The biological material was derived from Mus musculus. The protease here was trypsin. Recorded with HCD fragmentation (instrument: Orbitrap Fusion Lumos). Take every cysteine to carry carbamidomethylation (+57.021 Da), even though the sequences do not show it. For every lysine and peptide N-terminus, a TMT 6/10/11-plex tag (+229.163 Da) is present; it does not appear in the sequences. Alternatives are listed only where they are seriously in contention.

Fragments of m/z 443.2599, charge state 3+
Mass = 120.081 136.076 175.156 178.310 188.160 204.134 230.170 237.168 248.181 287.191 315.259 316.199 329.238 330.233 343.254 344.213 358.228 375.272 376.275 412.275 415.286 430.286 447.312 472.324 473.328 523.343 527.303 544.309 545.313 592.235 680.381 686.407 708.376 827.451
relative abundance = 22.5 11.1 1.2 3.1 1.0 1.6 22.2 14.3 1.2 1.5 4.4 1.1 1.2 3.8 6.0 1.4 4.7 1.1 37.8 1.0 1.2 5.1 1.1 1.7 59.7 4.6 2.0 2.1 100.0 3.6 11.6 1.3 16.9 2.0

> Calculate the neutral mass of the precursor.
Result 1326.758 Da; calc: (m/z − 1.00728) × 3.

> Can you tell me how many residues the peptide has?
Peptide length = 7 residues.

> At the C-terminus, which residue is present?
Lysine, symbol K.

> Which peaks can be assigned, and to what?
  376.275 y1
  473.328 y2
  237.168 y2 2+
  343.254 b1
  430.286 b2
  545.313 b3
  708.376 b4
  412.275 b2-H2O
  527.303 b3-H2O
  315.259 a1
  680.381 a4
  120.081 Imm-F
  136.076 Imm-Y
  230.170 tag ion

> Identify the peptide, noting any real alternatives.
LSDYFPK
Confidence in the match: 99%

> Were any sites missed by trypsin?
Missed cleavages: none.

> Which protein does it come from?
Cytochrome c1, heme protein, mitochondrial (Cyc1, Q9D0M3), residues 171 to 177.